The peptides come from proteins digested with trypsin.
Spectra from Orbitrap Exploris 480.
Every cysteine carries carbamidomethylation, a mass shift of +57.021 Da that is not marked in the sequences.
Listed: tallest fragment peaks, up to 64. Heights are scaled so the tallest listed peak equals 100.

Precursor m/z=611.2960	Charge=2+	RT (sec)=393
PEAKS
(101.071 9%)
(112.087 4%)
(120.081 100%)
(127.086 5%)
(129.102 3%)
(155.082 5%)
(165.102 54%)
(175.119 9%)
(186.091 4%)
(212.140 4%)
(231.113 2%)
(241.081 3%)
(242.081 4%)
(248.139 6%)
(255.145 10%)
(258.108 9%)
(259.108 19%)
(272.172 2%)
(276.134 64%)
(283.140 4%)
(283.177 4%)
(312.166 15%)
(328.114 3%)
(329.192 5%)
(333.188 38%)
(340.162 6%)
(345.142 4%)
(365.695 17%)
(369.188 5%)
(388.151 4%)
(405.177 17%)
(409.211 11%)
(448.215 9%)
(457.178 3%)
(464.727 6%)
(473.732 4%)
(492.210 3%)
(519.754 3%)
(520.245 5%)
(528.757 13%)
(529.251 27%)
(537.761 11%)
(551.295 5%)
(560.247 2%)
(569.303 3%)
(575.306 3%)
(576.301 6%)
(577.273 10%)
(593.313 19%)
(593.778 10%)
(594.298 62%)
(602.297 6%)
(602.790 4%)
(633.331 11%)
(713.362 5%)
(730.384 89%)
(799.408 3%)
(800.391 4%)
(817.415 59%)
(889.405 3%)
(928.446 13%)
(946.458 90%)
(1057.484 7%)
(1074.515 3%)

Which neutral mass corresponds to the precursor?
The neutral mass is 1220.577 Da, from (m/z − 1.00728) × 2.

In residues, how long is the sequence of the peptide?
11 amino acid residues.

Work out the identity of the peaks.
y1 +R at 175.119, y3 +GT at 333.188, y4 +D at 448.215, y6 +GK at 633.331, y7 +P at 730.384, y7²⁺ at 365.695, y8 +S at 817.415, y8²⁺ at 409.211, y9 +E at 946.458, y9²⁺ at 473.732, y10 +Q at 1074.515, y10²⁺ at 537.761, b2 +FQ at 276.134, b3 +E at 405.177, b4 +S at 492.210, b8 at 889.405, y7-NH3 at 713.362, y8-H2O at 799.408, y8-NH3 at 800.391, y9-H2O at 928.446, y9-H2O²⁺ at 464.727, y10-NH3 at 1057.484, y10-H2O²⁺ at 528.757, y10-NH3²⁺ at 529.251, b2-NH3 at 259.108, b3-NH3 at 388.151, a2 at 248.139, prec-H2O²⁺ at 602.297, int PG-CO at 127.086, int PG at 155.082, int QE at 258.108, int PGK at 283.177, int QES at 345.142, immonium Q at 101.071, immonium R-NH3 at 112.087, immonium F at 120.081

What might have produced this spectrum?
FQESPGKDGTR (99%)

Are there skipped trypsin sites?
1: after K7.

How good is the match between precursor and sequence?
Using the theoretical m/z of 611.2966, one obtains an error of -0.9 ppm.